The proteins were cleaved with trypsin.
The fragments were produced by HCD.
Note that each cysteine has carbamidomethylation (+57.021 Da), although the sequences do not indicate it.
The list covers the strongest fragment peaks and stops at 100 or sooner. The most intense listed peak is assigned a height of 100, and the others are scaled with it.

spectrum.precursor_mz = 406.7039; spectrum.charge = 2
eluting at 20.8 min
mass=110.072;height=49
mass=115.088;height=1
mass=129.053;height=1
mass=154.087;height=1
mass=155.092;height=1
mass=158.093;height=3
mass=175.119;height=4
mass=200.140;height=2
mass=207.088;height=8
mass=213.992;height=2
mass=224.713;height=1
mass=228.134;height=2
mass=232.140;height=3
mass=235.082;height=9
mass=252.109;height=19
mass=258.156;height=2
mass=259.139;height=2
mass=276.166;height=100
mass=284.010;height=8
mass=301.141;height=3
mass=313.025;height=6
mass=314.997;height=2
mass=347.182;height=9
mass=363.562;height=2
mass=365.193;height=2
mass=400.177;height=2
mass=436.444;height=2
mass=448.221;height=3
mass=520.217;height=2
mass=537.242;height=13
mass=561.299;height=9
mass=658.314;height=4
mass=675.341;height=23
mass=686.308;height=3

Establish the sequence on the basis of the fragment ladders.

Precursor m/z = 406.7039, charge = 2+, neutral mass = 811.393 Da.

y ions in order from the C-terminus, measured from water plus a proton (19.018):
y1 175.119: +156.101 = R
y2 276.166: +101.047 = T
y 561.299: +285.133 = a mass that would fit E + R, or V + W
y 675.341: +114.042 = N
From: last y ion; to: whole peptide (MH+); difference: 137.06 = H

b series, reading in from the N-terminus, initial value a proton (1.007):
b2 252.109: +251.102 = a mass that would fit H + N
b3 365.193: +113.084 = L/I
b5 537.242: +172.049 = a mass that would fit D + G
From: last b ion; to: whole peptide (MH+ - H2O); difference: 257.15 = a mass that would fit E + K, or R + T

From these steps alone: HNL[172.049 Da]TR. L is written for L/I.

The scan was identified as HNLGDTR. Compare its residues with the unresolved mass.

172.049 Da is GD, whose residues add up to 172.048.
The whole peptide comes to 811.394 Da, against 811.393 measured.

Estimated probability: 0.98
Peak assignments: y1 (175.12) | y2 (276.17) | y5 (561.30) | y6 (675.34) | b2 (252.11) | b3 (365.19) | b5 (537.24) | y1-NH3 (158.09) | y2-H2O (258.16) | y2-NH3 (259.14) | y6-NH3 (658.31) | b2-NH3 (235.08) | b3-H2O (347.18) | b5-NH3 (520.22) | int(NL-CO) (200.14) | int(NL) (228.13) | imm H (110.07)